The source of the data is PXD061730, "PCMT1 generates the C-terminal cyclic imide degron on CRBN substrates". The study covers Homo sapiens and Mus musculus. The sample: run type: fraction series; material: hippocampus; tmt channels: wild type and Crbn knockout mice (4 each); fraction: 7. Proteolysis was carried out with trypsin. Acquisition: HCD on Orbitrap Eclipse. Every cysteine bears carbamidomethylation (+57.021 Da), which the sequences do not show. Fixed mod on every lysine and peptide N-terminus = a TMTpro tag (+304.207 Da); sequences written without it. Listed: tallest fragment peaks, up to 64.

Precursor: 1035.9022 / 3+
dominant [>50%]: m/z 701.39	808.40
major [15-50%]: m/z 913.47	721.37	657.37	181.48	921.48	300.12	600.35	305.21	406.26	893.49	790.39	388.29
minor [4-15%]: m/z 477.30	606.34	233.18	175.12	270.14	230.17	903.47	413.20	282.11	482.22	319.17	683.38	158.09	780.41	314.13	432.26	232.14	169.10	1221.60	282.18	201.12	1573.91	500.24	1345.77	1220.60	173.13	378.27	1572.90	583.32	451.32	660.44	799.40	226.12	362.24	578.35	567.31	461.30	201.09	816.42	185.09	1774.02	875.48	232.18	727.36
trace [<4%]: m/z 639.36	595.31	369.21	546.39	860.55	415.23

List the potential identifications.
TAEDSLPSDLSLNLKPDTPALSGR, probability 99%

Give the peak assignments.
701.39 [y7]; 808.40 [b5]; 913.47 [y9]; 721.37 [b4]; 921.48 [b6]; 300.12 [internal-PSD]; 600.35 [y6]; 305.21 [intact tag]; 406.26 [b1]; 893.49 [a6]; 790.39 [b5-H2O]; 477.30 [b2]; 606.34 [b3]; 175.12 [y1]; 270.14 [internal-TPA]; 903.47 [b6-H2O]; 413.20 [internal-DSLP]; 282.11 [internal-PSD-H2O]; 482.22 [internal-PDTPA]; 319.17 [y3]; 683.38 [y7-H2O]; 158.09 [y1-NH3]; 780.41 [a5]; 314.13 [internal-PDT]; 432.26 [y4]; 232.14 [y2]; 169.10 [internal-PA]; 1221.60 [b9 13C]; 282.18 [internal-PAL]; 201.12 [internal-SL]; 1573.91 [y12 13C]; 500.24 [internal-PSDLS]; 1345.77 [y10]; 1220.60 [b9]; 173.13 [internal-SL-CO]; 378.27 [a1]; 1572.90 [y12]; 583.32 [y6-NH3]; 660.44 [internal-NLK]; 799.40 [y8-NH3]; 578.35 [a3]; 201.09 [internal-AE]; 816.42 [y8]; 185.09 [internal-PS]; 595.31 [internal-PDTPAL]; 369.21 [internal-PALS]; 546.39 [internal-LK]; 415.23 [y4-NH3]

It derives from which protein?
Zinc finger FYVE domain-containing protein (Zfyve9, A2A8R0, Mus musculus), residues 324 to 347.

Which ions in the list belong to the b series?
b1, b2, b3, b4, b5, b6 and b9.

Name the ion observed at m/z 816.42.
Peak m/z 816.42 -> y8: the last 8 residues (DTPALSGR), charge 1+.

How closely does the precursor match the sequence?
Against the calculated m/z of 1035.9023, the error is -0.1 ppm.